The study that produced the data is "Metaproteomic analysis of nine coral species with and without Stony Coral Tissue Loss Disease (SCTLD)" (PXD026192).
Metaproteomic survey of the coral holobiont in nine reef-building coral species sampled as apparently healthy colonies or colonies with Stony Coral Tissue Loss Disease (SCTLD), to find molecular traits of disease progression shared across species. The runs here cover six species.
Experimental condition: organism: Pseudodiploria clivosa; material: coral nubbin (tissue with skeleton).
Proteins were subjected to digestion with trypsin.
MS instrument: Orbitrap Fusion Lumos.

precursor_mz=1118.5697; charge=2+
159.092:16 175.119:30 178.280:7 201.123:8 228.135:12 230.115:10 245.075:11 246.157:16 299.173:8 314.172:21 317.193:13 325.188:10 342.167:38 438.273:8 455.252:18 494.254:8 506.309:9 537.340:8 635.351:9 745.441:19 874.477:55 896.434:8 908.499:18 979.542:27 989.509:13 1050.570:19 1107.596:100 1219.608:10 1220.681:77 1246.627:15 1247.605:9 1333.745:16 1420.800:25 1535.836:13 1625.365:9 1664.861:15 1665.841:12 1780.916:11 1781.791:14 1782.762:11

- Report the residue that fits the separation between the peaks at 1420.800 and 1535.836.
  Gap: 115.036 | Match: aspartate (D) | Residue mass: 115.027

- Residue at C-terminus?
  Arginine [R].

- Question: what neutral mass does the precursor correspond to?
  Multiplying (m/z − 1.00728) by 2 gives a neutral mass of 2235.125 Da.

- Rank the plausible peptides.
  AAINSDEDSILGAAYAMLIAAR 99%

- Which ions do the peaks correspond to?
  175.119 y1; 201.123 int. SI; 228.135 int. IN; 245.075 int. DE; 246.157 y2; 299.173 int. AIN; 317.193 y3; 745.441 y7; 908.499 y8; 979.542 y9; 1050.570 y10; 1107.596 y11; 1220.681 y12; 1333.745 y13; 1420.800 y14; 1535.836 y15; 1664.861 y16